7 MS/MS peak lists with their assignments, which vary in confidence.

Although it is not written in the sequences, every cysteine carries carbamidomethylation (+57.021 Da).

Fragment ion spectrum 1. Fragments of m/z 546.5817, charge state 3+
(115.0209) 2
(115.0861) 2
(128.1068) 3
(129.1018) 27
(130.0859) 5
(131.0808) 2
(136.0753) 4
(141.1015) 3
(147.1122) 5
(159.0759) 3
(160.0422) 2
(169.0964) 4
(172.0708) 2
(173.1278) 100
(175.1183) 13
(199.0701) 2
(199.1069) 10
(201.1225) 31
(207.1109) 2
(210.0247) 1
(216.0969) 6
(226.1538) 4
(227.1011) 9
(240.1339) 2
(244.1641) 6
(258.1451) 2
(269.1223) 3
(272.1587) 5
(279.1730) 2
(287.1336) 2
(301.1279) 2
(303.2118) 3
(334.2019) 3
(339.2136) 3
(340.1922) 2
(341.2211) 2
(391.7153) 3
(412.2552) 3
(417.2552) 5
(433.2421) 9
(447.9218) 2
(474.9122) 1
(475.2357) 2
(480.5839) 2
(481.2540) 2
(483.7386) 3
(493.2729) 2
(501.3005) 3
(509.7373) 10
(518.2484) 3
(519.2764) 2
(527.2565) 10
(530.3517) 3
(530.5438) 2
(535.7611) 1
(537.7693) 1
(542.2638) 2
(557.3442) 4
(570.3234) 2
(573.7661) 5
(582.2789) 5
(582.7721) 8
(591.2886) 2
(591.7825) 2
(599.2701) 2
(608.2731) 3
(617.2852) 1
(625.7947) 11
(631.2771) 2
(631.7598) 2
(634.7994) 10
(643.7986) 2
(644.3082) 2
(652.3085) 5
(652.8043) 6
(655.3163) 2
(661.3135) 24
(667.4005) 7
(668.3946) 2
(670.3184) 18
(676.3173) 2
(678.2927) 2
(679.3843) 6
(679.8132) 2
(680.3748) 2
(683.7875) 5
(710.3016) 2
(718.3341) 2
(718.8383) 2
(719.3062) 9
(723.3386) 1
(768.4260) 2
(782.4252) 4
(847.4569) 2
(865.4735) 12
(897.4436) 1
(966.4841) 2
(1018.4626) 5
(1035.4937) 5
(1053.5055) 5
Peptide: SLASQSS[Phospho]DDHLNKR
Match confidence: 0.90
Other contenders: SLASQS[Phospho]SDDHLNKR [0.10]
Formula: C62H105N22O28P
Source protein: Nuclear envelope pore membrane protein POM 121 (Pom121, Q8K3Z9)
Residues the ladder does not order: S1-L2, S4-S7, H10-L11
Fragment ions for the leading candidate: internal AS-CO 131.08 | internal AS 159.08 | a2 173.13 | y1 175.12 | b2 201.12 | internal SQ 216.10 | a3 244.16 | internal ASQ-H2O 269.12 | b3 272.16 | internal ASQ 287.13 | y2 303.21 | y5(2+) 334.20 | y6(2+) 391.72 | y3 417.26 | y8-H3PO4(2+) 483.74 | y9-H3PO4(2+) 527.26 | y10-H3PO4(2+) 591.29 | y10-H3PO4(2+) iso1 591.78 | y10-NH3(2+) 631.76 | y11-H3PO4(2+) 634.80 | y5 667.40 | y5 iso1 668.39 | y12-H3PO4(2+) 670.32 | y11(2+) 683.79 | y12-H2O(2+) 710.30 | y12(2+) 719.31 | y6 782.43 | y7 897.44 | y9-H3PO4 1053.51

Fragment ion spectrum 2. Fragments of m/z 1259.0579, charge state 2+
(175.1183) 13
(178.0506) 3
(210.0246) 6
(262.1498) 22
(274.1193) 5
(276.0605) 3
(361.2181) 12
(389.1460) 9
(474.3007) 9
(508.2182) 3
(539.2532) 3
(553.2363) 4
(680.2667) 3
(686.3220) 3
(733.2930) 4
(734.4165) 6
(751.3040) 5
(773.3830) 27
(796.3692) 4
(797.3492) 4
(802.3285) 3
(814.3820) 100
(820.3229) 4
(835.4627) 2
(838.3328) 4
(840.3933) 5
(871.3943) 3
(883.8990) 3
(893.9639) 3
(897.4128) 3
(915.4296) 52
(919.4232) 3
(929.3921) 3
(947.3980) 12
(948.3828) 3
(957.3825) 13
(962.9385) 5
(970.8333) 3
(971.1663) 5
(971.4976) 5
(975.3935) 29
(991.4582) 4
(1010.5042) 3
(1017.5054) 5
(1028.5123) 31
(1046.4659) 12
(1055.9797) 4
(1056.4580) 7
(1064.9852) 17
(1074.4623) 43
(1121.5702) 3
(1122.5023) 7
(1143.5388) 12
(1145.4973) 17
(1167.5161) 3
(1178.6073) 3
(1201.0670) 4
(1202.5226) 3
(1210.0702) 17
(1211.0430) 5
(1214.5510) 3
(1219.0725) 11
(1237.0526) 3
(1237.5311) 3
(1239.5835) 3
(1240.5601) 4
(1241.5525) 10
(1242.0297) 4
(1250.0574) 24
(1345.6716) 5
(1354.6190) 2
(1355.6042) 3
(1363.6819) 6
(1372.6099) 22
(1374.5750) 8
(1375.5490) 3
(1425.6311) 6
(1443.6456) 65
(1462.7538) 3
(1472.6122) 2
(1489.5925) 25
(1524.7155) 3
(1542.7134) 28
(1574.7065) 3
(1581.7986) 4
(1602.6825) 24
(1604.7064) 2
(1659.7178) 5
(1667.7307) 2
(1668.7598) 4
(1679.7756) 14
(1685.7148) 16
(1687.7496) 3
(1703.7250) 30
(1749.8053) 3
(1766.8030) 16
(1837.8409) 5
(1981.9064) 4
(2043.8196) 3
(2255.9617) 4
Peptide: LCDFGSASHVADNDITPY[Phospho]LVSR
Match confidence: 0.99
Other contenders: none
Formula: C105H162N29O39PS
Source protein: Serine/threonine-protein kinase PRP4 homolog (Prp4k, Q61136)
Residues the ladder does not order: D12-N13, P17-Y18
Fragment ions: y1 175.12 | y2 262.15 | b2 274.12 | internal CD 276.06 | y3 361.22 | b3 389.15 | y4 474.30 | internal PY[Phospho]LV 553.24 | b6 680.27 | b7-H2O 733.29 | b7 751.30 | y6-H2O 796.37 | y6-NH3 797.35 | y6 814.38 | b8-H2O 820.32 | b8 838.33 | y14(2+) 840.39 | y15(2+) 883.90 | y7-H2O 897.41 | y7 915.43 | y16(2+) 919.42 | a9 947.40 | b9-H2O 957.38 | y17(2+) 962.94 | b9 975.39 | y18(2+) 991.46 | y8-H2O 1010.50 | y8 1028.51 | a10 1046.47 | y19-H2O(2+) 1055.98 | b10-H2O 1056.46 | y19(2+) 1064.99 | b10 1074.46 | y20(2+) 1122.50 | y9 1143.54 | b11 1145.50 | y21(2+) 1202.52 | parent-H3PO4(2+) 1210.07 | y10-NH3 1240.56 | parent-H2O(2+) 1250.06 | y11 1372.61 | b13 1374.58 | y12-H2O 1425.63 | y12 1443.65 | b14 1489.59 | y13-H2O 1524.72 | y13 1542.71 | b15 1602.68 | y14 1679.78 | b16-H2O 1685.71 | b16 1703.73 | y15 1766.80 | y16 1837.84 | y18 1981.91 | b18 2043.82 | b20 2255.96

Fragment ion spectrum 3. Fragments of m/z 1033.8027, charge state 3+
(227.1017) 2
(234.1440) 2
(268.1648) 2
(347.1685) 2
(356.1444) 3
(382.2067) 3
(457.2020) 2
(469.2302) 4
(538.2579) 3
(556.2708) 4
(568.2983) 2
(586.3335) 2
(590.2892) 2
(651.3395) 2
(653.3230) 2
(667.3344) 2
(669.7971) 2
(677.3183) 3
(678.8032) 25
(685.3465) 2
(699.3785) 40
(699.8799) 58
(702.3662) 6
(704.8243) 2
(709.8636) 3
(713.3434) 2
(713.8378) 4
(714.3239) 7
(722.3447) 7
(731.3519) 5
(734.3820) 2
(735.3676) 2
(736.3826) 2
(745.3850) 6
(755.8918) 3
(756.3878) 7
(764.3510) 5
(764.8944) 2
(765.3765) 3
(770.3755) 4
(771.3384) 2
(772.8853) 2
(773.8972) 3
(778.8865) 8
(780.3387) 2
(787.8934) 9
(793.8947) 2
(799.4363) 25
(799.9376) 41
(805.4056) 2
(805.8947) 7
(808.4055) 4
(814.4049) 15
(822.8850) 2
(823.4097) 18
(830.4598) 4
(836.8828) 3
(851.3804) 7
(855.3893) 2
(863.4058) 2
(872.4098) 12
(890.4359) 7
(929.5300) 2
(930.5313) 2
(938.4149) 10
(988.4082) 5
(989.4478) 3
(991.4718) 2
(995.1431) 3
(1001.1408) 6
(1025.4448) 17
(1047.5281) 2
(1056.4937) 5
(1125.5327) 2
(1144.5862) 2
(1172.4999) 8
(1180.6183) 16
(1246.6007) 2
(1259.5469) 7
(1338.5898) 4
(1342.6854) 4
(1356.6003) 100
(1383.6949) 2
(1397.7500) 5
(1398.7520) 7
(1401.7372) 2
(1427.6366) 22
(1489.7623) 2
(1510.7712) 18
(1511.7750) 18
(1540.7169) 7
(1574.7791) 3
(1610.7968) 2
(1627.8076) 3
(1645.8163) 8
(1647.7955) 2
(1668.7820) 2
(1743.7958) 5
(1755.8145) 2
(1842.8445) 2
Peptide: S[Phospho]SPKEELHPTASSQLAPSFSSSSSSSSGPR
Match confidence: 0.75
Other contenders: SS[Phospho]PKEELHPTASSQLAPSFSSSSSSSSGPR [0.25]
Source protein: Signal-induced proliferation-associated 1-like protein 1 (Sipa1l1, Q8C0T5)
Fragment ions for the leading candidate: b4-H3PO4 382.21 | y6 590.29 | y14-H2O(2+) 669.80 | y7 677.32 | y14(2+) 678.80 | y15(2+) 714.32 | b14-H3PO4(2+) 731.35 | internal PKEELH 734.38 | y8 764.35 | b14-H2O(2+) 771.34 | b14(2+) 780.34 | b15-H3PO4(2+) 787.89 | b16-H3PO4(2+) 823.41 | b15(2+) 836.88 | b16-H2O(2+) 863.41 | b16(2+) 872.41 | b8-H3PO4 890.44 | y10 938.41 | b8 988.41 | parent-H3PO4(3+) 1001.14 | y11 1025.44 | y22(2+) 1056.49 | y12 1172.50 | b12-H3PO4 1246.60 | y13 1259.55 | y14-H2O 1338.59 | y14 1356.60 | y15 1427.64 | y16 1540.72 | b15-H3PO4 1574.78 | b16-H3PO4 1645.82 | y17 1668.78 | b16 1743.80 | y18 1755.81 | y19 1842.84

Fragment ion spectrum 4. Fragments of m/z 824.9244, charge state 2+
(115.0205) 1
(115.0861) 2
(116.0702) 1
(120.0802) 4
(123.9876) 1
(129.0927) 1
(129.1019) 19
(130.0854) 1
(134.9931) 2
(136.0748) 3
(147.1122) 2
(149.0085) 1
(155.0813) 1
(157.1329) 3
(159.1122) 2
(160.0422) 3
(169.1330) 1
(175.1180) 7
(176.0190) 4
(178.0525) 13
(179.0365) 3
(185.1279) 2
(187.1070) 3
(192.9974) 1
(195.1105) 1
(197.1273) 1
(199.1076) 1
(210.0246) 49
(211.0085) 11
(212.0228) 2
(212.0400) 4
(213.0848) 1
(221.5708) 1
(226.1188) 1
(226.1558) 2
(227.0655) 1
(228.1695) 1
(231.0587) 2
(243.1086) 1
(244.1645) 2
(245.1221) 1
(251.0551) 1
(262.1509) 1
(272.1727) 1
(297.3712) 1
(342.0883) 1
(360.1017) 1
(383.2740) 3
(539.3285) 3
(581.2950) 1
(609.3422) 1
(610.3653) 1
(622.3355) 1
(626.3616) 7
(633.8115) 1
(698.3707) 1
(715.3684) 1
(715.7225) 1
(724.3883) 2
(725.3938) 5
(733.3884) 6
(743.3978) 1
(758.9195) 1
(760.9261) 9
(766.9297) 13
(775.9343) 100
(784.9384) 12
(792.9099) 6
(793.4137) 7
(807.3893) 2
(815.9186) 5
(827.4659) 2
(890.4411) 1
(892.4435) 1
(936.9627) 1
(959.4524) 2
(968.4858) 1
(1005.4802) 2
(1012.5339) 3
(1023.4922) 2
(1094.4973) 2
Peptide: LLRSS[Phospho]ADSLPGPISR
Match confidence: 0.55
Other contenders: LLRS[Phospho]SADSLPGPISR [0.40]
Source protein: Nuclear receptor coactivator 5 (Ncoa5, Q91W39)
Fragment ions for the leading candidate: y1 175.12 | y2-NH3 245.12 | y2 262.15 | b3 383.27 | b5-H3PO4 539.33 | y6-NH3 609.34 | b6-H3PO4 610.37 | y6 626.36 | y12(2+) 633.81 | b7-H3PO4 725.39 | parent-H3PO4(2+) 775.93 | parent-H2O(2+) 815.92 | b9-H2O 1005.48 | y10 1012.53 | b9 1023.49

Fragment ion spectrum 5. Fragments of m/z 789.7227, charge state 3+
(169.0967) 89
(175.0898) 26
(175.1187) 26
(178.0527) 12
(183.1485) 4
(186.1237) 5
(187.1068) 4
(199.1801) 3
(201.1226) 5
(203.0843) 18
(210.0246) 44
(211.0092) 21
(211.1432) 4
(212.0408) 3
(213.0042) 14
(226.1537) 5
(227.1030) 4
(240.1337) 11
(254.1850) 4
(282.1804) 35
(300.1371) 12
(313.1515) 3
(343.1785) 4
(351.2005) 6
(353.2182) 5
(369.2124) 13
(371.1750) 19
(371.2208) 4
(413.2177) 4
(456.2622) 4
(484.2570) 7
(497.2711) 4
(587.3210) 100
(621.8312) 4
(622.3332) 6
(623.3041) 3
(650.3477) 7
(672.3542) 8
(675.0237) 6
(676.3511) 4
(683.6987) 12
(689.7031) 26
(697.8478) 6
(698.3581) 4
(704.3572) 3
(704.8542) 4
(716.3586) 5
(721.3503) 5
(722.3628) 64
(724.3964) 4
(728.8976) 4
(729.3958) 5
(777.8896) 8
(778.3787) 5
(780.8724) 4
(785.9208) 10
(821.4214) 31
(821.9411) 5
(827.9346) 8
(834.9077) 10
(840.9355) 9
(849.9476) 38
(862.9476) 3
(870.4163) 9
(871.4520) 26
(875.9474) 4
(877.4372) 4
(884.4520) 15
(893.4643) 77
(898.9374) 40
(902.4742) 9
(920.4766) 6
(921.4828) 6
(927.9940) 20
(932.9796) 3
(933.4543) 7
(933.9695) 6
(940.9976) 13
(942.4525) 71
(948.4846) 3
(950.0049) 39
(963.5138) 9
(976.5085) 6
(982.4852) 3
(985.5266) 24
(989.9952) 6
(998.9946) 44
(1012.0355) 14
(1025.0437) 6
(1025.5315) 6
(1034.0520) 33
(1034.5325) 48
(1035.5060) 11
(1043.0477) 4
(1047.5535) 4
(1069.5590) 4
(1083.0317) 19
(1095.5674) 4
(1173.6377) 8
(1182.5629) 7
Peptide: MAPALSGANLTS[Phospho]PRVPLSAYDR
Match confidence: 0.98
Other contenders: none
Formula: C99H164N29O34PS
Source protein: Serine/arginine repetitive matrix protein 2 (Srrm2, Q8BTI8)
Residues the ladder does not order: M1-A2, T11-S12, P13-R14, P16-D21
Fragment ions: internal AP 169.10 | a2 175.09 | y1 175.12 | internal PL-CO 183.15 | internal LS 201.12 | b2 203.08 | internal PL 211.14 | internal APA 240.13 | internal PAL 282.18 | b3 300.14 | a4 343.18 | internal APAL 353.22 | internal PALS 369.21 | b4 371.18 | a5 456.26 | b5 484.26 | internal PALSGA 497.27 | y10(2+) 587.32 | y11-H3PO4(2+) 621.83 | y12-H3PO4(2+) 672.35 | y12(2+) 721.35 | y20(3+) 722.36 | y13-H3PO4(2+) 728.90 | y13-H3PO4(2+) iso1 729.40 | y13(2+) 777.89 | y13(2+) iso1 778.38 | y14-H3PO4(2+) 785.92 | y7 821.42 | y14(2+) 834.91 | y16-H3PO4(2+) 849.95 | y15(2+) 870.42 | y17-H3PO4(2+) 893.46 | y16(2+) 898.94 | y8-H2O 902.47 | y8 920.48 | y8 iso1 921.48 | y17-H2O(2+) 933.45 | y17-H2O(2+) iso1 933.97 | y17(2+) 942.45 | y18-H3PO4(2+) 950.00 | y19-H3PO4(2+) 985.53 | y18-H2O(2+) 990.00 | y18(2+) 998.99 | y20-H3PO4(2+) 1034.05 | y21-H3PO4(2+) 1069.56 | y20(2+) 1083.03 | y10 1173.64

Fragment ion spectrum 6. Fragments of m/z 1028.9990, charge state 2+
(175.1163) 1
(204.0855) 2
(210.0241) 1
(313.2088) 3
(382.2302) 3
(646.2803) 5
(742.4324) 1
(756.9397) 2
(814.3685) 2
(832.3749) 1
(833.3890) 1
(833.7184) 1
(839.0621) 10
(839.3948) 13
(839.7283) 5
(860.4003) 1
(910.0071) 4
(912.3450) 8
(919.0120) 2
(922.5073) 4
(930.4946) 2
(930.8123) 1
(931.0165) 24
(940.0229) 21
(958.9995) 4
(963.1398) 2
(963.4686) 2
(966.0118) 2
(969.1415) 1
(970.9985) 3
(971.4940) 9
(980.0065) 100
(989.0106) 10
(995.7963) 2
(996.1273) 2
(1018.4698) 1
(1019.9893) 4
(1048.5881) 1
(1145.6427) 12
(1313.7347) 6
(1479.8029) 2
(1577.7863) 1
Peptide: no confident match

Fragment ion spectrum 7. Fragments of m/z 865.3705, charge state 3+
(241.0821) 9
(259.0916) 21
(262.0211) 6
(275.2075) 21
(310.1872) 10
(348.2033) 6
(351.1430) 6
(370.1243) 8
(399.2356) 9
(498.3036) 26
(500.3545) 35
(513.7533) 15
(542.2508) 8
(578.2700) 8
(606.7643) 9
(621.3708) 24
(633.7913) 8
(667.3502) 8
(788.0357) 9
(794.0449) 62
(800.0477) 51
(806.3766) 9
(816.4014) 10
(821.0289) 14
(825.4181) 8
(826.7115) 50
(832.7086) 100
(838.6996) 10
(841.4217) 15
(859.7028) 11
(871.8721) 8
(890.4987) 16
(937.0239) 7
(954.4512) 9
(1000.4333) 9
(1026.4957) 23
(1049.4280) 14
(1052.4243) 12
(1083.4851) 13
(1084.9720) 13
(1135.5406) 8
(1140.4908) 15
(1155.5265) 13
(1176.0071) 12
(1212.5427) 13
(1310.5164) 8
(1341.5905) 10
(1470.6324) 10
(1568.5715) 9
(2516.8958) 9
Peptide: KAQAVS[Phospho]EEEEEEEGQSSS[Phospho]PKKK
Match confidence: 0.95
Other contenders: none
Formula: C99H166N28O49P2
Source protein: ATP-dependent RNA helicase DDX24 (Ddx24, Q9ESV0)
Residues the ladder does not order: K1-A4, S6-E9, G14-Q15, P19-K20
Fragment ions: internal EE-H2O 241.08 | internal EE 259.09 | y2 275.21 | b3-H2O 310.19 | b4 399.24 | b5 498.30 | y4 500.35 | y9(2+) 513.75 | b10-H3PO4(2+) 542.25 | y10(2+) 578.27 | b11-H3PO4(2+) 606.76 | y11-H2O(2+) 633.79 | y5 667.35 | b8-H3PO4 825.42 | parent-H3PO4(3+) 832.71 | y7 841.42 | parent-NH3(3+) 859.70 | b16-H3PO4(2+) 871.87 | b9-H3PO4 954.45 | y9 1026.50 | y18-H3PO4(2+) 1049.43 | b9 1052.42 | b10-H3PO4 1083.49 | y19-H3PO4(2+) 1084.97 | y10 1155.53 | b11-H3PO4 1212.54 | b11 1310.52 | b12-H3PO4 1341.59 | b13-H3PO4 1470.63 | b13 1568.57

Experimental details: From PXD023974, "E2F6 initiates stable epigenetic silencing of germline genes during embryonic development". Source organism: Mus musculus. Acquisition was done on Q Exactive Plus.